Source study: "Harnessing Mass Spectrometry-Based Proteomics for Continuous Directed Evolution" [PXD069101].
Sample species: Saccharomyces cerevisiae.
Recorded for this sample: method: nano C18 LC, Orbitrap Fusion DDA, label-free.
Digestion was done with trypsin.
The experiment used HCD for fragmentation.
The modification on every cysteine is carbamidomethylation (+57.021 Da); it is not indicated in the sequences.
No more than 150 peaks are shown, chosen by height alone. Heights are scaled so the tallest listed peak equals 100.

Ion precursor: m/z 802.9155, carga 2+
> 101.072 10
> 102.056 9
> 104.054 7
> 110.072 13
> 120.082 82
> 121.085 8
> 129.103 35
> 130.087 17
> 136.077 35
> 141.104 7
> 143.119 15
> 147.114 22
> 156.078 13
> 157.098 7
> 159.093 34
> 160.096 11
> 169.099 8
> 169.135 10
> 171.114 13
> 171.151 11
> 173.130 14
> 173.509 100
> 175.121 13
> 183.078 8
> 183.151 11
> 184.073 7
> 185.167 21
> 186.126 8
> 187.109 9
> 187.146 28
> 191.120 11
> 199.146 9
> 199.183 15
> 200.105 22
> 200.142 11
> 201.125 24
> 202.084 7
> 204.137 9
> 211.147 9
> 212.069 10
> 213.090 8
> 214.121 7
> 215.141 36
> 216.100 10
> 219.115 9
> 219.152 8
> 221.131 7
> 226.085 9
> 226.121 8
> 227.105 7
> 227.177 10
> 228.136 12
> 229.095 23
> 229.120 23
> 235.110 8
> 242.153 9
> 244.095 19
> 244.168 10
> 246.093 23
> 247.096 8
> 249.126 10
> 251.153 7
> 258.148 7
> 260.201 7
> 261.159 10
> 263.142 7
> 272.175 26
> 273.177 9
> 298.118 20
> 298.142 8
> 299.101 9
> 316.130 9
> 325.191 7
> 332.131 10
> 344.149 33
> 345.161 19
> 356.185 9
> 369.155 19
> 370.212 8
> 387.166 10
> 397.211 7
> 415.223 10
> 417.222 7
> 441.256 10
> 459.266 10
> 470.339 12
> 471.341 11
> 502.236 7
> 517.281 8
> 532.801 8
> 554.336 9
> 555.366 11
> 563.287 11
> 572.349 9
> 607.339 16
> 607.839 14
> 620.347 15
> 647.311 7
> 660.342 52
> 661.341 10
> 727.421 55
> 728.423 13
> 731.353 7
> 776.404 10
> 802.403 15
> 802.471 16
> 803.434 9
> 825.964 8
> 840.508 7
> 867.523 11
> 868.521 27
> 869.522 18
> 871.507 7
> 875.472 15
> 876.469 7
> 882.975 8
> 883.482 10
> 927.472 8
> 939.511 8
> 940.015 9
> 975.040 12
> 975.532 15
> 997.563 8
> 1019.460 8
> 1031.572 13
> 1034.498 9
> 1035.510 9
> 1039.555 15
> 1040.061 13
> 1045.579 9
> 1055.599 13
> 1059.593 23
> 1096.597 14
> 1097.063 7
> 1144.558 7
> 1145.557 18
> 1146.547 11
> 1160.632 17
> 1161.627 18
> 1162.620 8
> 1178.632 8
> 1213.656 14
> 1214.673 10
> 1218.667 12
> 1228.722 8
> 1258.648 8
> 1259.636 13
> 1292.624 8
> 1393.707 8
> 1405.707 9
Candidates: {"NNSAYNTIPIFTLH": "99%"}
Modifications: none; Elemental formula: C73H109N19O22; Monoisotopic mass: 1603.7995 Da; Error: +10.6 ppm; Backbone bonds with an ion: 9 of 13; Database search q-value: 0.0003; Protein: Phosphoserine aminotransferase (SER1, P33330); Location: 266-279; Organism: Saccharomyces cerevisiae; Specificity: one end was not made by the enzyme
Interpreted peaks:
* 120.082 = imm F
* 727.421 = y6
* 136.077 = imm Y
* 229.095 = b2
* 298.118 = b3-H2O
* 369.155 = b4-H2O
* 1055.599 = y9
* 156.078 = y1
* 728.423 = y6 M+1
* 110.072 = imm H
* 1218.667 = y10
* 459.266 = internal PIFT
* 387.166 = b4
* 212.069 = b2-NH3
* 316.130 = b3
* 572.349 = internal PIFTL
* 299.101 = b3-NH3
* 517.281 = y4
* 121.085 = imm F M+1
* 370.212 = y3
* 840.508 = y7
* 251.153 = y2-H2O